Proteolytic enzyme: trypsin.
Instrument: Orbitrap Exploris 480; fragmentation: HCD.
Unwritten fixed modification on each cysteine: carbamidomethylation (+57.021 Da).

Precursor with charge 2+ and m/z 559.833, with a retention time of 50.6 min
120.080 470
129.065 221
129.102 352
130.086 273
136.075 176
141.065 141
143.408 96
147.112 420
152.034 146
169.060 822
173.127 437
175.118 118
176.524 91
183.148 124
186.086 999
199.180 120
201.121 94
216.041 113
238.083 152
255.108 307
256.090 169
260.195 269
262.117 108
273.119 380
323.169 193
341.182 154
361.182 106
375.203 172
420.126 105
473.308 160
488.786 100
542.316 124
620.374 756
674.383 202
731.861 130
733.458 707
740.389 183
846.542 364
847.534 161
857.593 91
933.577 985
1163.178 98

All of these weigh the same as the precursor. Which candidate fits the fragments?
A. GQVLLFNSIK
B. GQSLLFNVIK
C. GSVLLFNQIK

B

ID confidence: 0.99
Identified fragments: 120.080 -> imm(F), 129.102 -> y(1)-H2O, 130.086 -> y(1)-NH3, 147.112 -> y(1), 169.060 -> b(2)-NH3, 173.127 -> internal SL-CO, 186.086 -> b(2), 201.121 -> internal SL, 255.108 -> b(3)-H2O, 256.090 -> b(3)-NH3, 260.195 -> y(2), 262.117 -> internal FN, 273.119 -> b(3), 375.203 -> internal LFN, 473.308 -> y(4), 620.374 -> y(5), 733.458 -> y(6), 846.542 -> y(7), 933.577 -> y(8)